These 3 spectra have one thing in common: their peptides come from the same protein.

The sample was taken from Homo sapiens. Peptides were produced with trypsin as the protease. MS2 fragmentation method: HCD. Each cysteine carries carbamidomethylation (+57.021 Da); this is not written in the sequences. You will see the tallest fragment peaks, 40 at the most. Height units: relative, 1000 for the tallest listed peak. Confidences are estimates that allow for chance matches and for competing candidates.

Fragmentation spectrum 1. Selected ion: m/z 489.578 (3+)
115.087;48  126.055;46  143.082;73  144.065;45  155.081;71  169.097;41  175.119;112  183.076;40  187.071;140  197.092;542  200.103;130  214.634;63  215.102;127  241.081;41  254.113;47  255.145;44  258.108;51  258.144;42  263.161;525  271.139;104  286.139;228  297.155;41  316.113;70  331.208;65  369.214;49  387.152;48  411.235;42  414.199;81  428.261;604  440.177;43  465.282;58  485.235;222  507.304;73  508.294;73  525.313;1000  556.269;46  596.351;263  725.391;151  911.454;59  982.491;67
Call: (+42.01)-TAAQAAGEEAPPGVR
Probability correct: 0.99
Peaks accounted for:
- int. AA-CO, 115.087
- int. AA, 143.082
- b1, 144.065
- int. PG, 155.081
- int. AP, 169.097
- y1, 175.119
- int. GE, 187.071
- b2-H2O, 197.092
- int. AQ, 200.103
- y4++, 214.634
- b2, 215.102
- int. AGE, 258.108
- a3, 258.144
- y5++, 263.161
- int. AAQ, 271.139
- b3, 286.139
- int. GEE, 316.113
- y3, 331.208
- int. AGEE, 387.152
- y4-NH3, 411.235
- b4, 414.199
- y4, 428.261
- b5, 485.235
- y5, 525.313
- b6, 556.269
- y6, 596.351
- y7, 725.391
- y9, 911.454
- y10, 982.491

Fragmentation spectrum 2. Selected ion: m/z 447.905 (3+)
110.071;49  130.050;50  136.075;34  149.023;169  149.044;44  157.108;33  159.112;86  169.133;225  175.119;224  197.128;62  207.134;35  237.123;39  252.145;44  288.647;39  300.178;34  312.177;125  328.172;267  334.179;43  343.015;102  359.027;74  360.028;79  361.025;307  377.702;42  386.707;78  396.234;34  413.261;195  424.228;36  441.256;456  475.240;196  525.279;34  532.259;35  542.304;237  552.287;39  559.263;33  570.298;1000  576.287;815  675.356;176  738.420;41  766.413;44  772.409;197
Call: RNGLEPVTYHR
Probability correct: 0.99
Peaks accounted for:
- immonium H, 110.071
- immonium Y, 136.075
- y1-H2O, 157.108
- int. PV-CO, 169.133
- y1, 175.119
- int. PV, 197.128
- y4++, 288.647
- a3, 300.178
- y2, 312.177
- b3, 328.172
- b6++, 334.179
- y6-H2O++, 377.702
- y6++, 386.707
- a4, 413.261
- b4-NH3, 424.228
- b4, 441.256
- y3, 475.240
- a5, 542.304
- b5-H2O, 552.287
- y4-NH3, 559.263
- b5, 570.298
- y4, 576.287
- y5, 675.356
- a7, 738.420
- b7, 766.413
- y6, 772.409

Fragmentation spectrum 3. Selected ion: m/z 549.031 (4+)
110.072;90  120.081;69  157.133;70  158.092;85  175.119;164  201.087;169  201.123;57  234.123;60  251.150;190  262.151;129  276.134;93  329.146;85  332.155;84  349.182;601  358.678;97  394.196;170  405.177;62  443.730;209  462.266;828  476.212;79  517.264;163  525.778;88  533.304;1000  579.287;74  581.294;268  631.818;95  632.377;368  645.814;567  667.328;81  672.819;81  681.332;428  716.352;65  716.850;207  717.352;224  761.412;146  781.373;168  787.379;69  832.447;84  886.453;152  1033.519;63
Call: LHDNVHAVFQEAAEVALSSR
Probability correct: 0.99
Peaks accounted for:
- immonium H, 110.072
- immonium F, 120.081
- y1-NH3, 158.092
- y1, 175.119
- int. EA, 201.087
- int. LS, 201.123
- b2, 251.150
- y2, 262.151
- int. FQ, 276.134
- int. DNV, 329.146
- y3-NH3, 332.155
- y3, 349.182
- b6++, 358.678
- b7++, 394.196
- int. FQE, 405.177
- b8++, 443.730
- y4, 462.266
- int. FQEA, 476.212
- b9++, 517.264
- y5, 533.304
- b5, 579.287
- b10++, 581.294
- y6, 632.377
- b11++, 645.814
- b12-NH3++, 672.819
- b12++, 681.332
- b6, 716.352
- b13++, 716.850
- b13++ isotope, 717.352
- y7, 761.412
- b14++, 781.373
- b7, 787.379
- y8, 832.447
- b8, 886.453
- b9, 1033.519

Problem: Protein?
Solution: Rho-related GTP-binding protein RhoD (RHOD, O00212).

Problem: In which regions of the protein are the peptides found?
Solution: TAAQAAGEEAPPGVR (2-16), RNGLEPVTYHR (145-155), LHDNVHAVFQEAAEVALSSR (175-194).

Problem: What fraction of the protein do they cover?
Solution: In residues: 46 of 210, or 22%.